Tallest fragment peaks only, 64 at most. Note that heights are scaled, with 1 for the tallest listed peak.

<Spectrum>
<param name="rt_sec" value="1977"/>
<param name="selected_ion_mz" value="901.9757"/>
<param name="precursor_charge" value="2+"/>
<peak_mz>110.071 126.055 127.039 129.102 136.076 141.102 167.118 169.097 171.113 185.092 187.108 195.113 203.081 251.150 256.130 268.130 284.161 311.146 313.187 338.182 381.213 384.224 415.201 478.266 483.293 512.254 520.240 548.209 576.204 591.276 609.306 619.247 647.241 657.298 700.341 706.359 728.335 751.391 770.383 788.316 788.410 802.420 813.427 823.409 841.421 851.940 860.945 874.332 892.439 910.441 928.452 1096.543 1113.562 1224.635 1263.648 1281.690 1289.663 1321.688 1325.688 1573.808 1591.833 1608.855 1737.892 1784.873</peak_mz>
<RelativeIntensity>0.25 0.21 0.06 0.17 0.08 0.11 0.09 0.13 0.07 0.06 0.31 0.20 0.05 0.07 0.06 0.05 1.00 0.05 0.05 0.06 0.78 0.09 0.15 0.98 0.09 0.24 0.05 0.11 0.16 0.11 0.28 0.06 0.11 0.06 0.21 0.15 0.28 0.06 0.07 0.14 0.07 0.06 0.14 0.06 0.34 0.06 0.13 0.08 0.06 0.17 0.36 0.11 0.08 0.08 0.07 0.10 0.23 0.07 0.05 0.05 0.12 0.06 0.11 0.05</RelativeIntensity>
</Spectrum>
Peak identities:
187.108	y2
284.161	y3
381.213	y4
478.266	y5
169.097	b2
256.130	b3
520.240	b5
591.276	b6
728.335	b7
841.421	b8
928.452	b9
1096.543	b11
1224.635	b12
1325.688	b13
823.409	b8-H2O
910.441	b9-H2O
751.391	b15-H2O^2+
141.102	a2
700.341	a7
813.427	a8
167.118	int PP-CO
185.092	int PS
195.113	int PP
251.150	int HL
338.182	int HLS
384.224	int SPAK
657.298	int PSTYAH
110.071	H immonium
136.076	Y immonium
Likeliest peptide: APSTYAHLSPAKTPPPPA (near certain)
Modified residues: none
Elemental formula: C83H127N21O24
Calculated monoisotopic mass: 1801.9363 Da
Precursor mass error: +0.3 ppm
Bonds covered: 13 of 17
Protein: Lipolysis-stimulated lipoprotein receptor (LSR, Q86X29)
Residues: 324-341
Measured neutral mass: 1801.937 Da
Residues whose order the peaks leave open: A1-P2, T4-Y5, P10-A11, P17-A18

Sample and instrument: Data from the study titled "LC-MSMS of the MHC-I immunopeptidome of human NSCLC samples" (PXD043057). Species of origin: Homo sapiens. Sample details: material: lung tumor tissue; clinical group: non-small cell lung carcinoma; extract: MHC class I immunoprecipitation (W6/32), eluted peptides. No protease was used to prepare these peptides. Data were collected on orbitrap.